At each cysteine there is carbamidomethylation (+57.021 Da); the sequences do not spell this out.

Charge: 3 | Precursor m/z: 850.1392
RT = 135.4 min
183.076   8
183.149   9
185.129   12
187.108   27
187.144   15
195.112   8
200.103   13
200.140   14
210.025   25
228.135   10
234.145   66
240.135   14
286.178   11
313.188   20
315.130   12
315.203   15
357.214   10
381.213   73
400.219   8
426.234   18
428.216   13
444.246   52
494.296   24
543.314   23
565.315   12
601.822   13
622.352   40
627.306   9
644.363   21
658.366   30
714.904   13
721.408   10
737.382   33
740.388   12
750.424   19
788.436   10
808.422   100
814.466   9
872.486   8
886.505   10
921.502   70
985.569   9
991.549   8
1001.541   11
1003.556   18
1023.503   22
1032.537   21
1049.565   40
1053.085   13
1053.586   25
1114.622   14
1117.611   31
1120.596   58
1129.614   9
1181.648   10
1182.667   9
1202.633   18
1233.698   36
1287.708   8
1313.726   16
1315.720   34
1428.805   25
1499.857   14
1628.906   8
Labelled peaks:
  234.145 y2 +SK
  381.213 y3 +F
  494.296 y4 +I
  622.352 y5 +Q
  737.382 y6 +D
  808.422 y7 +A
  921.502 y8 +L
  1049.565 y9 +Q
  1120.596 y10 +A
  1233.698 y11 +I
  1003.556 y18^2
  1053.085 y19^2 +V
  1117.611 y20^2 +E
  1181.648 y21^2 +K
  187.108 b2 +SV
  315.203 b3 +K
  444.246 b4 +E
  543.314 b5 +V
  644.363 b6 +T
  1202.633 b11
  601.822 b11^2
  1315.720 b12 +I
  658.366 b12^2
  1428.805 b13 +I
  714.904 b13^2
  1499.857 b14 +A
  750.424 b14^2
  814.466 b15^2 +Q
  1032.537 y9-NH3
  426.234 b4-H2O
  185.129 internal-IA
  200.103 internal-AQ
  313.188 internal-IAQ
  315.130 internal-ADQ
  357.214 internal-VKE
  428.216 internal-QLAD
  1053.586 y19^2 iso1
Putative IDs: {"SVKEVTSSRDLIIAQLADQIFSK": "99%"}
Modifications: none | Chemical formula: C112H190N30O37 | Intensity explained: 78% | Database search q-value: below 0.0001 | Order not shown by the fragments: S1-V2, S7-L11, S22-K23

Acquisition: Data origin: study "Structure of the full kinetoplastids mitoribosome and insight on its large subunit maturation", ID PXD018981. The study's record names Leishmania tarentolae and Trypanosoma cruzi cruzi. Cryo-EM study of mitoribosomes purified from the kinetoplastid parasites Leishmania tarentolae and Trypanosoma cruzi. Proteomics of the purified mitoribosome samples identifies their protein composition. The two species are analysed separately, without a treatment comparison. Proteins were cut into peptides with trypsin. Instrument and fragmentation method: Q Exactive, HCD.